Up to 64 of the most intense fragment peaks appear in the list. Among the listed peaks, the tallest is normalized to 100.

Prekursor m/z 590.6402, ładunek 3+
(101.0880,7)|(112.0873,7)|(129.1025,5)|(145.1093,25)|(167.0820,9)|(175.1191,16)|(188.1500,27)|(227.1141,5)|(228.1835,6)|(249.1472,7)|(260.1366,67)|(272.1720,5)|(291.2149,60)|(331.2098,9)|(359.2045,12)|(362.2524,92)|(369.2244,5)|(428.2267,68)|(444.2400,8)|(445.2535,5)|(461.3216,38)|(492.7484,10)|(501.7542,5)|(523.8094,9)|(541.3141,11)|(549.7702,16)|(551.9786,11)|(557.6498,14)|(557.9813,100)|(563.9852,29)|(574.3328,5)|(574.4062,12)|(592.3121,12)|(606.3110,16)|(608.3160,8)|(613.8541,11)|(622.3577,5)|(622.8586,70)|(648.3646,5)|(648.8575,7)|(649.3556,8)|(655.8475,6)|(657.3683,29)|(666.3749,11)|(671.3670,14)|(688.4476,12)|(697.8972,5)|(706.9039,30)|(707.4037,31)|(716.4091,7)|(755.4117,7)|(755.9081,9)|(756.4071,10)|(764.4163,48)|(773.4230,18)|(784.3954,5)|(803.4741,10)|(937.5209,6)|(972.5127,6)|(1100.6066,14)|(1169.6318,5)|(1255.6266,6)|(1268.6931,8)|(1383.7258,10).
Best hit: [iTRAQ4plex]-DVS[Phospho]PTSRDNLVAK[iTRAQ4plex]
Probability correct: 0.99
Alternatives: none
Modified residues: an iTRAQ 4-plex tag on the N-terminus, phosphorylation on S3 and an iTRAQ 4-plex tag on K13
Monoisotopic mass: 1768.8964 Da
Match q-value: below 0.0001
Measured neutral mass: 1768.899 Da
Order taken from the database: S6-R7
Peak identities: 112.09 [imm(R-17)], 145.11 [intact tag], 260.14 [b1], 291.21 [y1], 331.21 [a2], 359.20 [b2], 362.25 [y2], 428.23 [b3-98], 461.32 [y3], 492.75 [b8-98^2], 523.81 [y8^2], 549.77 [b9-98^2], 557.98 [p-98^3], 574.33 [y9^2], 574.41 [y4], 606.31 [b10-98^2], 613.85 [y10-18^2], 622.86 [y10^2], 655.85 [b11-98^2], 657.37 [y11-98^2], 688.45 [y5], 706.90 [y12-98^2], 707.40 [y12-98^2 iso1], 803.47 [y6]

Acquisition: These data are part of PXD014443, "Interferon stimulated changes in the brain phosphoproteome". The sample derives from Mus musculus. Sample conditions: material: primary astrocytes; extract: singly phosphorylated peptides; fraction: 2. The proteins had been digested by trypsin. Recorded on Q Exactive.